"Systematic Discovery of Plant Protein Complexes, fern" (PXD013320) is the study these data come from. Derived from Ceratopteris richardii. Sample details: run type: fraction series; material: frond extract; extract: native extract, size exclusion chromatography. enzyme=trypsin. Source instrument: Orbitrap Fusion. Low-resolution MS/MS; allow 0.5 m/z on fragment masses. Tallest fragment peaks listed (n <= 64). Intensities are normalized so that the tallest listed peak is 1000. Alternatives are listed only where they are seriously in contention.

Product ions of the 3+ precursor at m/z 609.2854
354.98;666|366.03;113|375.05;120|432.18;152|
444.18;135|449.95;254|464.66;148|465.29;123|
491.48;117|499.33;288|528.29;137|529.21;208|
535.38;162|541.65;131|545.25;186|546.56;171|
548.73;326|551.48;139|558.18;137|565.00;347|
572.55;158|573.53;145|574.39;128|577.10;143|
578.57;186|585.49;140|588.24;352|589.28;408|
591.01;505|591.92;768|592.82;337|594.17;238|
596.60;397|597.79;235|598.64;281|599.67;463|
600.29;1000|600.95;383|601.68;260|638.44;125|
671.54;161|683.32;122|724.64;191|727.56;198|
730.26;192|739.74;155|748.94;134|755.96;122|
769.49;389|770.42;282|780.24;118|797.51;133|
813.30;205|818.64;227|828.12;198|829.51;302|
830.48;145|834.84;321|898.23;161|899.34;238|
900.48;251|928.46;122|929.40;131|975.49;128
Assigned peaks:
499.33 y8^2
558.18 b11^2
769.49 y6
829.51 b8
830.48 b8 13C
834.84 y14^2
928.46 b9
Top candidate: SAENSLQVVEGM[Oxidation]QFDR
Conf.: very likely, 90%
Calculated mass: 1824.8312 Da
Error: +1.7 ppm
Share of listed intensity explained: 11%
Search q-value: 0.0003
Protein: Uncharacterized protein (KP509_34G041900, A0A8T2QKR7)
Residues: 250-265
Species: Ceratopteris richardii
Precursor neutral mass: 1824.834 Da